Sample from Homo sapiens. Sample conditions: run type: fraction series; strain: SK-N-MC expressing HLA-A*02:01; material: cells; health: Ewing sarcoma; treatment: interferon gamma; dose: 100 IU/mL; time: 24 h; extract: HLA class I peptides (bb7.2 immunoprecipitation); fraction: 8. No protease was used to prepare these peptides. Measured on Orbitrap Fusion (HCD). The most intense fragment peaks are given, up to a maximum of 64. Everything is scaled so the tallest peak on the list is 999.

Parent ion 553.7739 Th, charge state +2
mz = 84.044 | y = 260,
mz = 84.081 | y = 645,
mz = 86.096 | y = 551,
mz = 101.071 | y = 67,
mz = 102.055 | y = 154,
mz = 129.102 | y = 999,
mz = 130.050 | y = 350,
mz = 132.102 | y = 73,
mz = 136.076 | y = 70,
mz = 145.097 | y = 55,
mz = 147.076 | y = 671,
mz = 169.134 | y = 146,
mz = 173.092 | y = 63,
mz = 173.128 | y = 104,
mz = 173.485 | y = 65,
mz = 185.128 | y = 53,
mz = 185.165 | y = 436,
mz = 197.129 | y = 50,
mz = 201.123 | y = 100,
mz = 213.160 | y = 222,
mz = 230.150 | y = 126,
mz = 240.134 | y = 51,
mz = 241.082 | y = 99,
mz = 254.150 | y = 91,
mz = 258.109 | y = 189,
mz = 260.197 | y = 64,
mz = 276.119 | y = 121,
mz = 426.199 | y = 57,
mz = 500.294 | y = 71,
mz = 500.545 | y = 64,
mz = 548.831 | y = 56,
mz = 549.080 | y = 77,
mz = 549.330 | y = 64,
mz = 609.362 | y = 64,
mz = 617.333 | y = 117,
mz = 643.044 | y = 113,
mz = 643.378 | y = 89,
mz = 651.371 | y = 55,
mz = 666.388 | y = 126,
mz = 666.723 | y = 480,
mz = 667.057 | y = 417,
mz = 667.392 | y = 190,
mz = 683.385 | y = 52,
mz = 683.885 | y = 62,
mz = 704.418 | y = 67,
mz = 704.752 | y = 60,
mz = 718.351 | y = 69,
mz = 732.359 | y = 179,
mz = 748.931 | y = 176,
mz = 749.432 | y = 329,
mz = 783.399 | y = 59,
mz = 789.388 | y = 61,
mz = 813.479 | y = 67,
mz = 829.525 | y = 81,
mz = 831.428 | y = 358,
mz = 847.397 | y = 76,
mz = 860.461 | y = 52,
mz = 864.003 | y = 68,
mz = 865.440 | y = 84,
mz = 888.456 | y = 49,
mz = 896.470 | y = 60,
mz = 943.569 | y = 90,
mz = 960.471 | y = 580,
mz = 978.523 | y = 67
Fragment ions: y1 +Q (147.076) | y2 +E (276.119) | b5 (617.333) | b6 +D (732.359) | b7 +V (831.428) | b8 +E (960.471) | y1-NH3 (130.050) | y2-H2O (258.109) | b8-CH4SO (896.470) | Imm-E-H2O (84.044) | Imm-K-NH3 (84.081) | Imm-L/I (86.096) | Imm-Q (101.071) | Imm-E (102.055)
Leading candidate: KLM(ox)DLDVEQ
How sure: 99%
Mods: oxidation on M3
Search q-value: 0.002
Taxon: Homo sapiens
Observed mass: 1105.533 Da
Residues the ladder does not order: K1-L5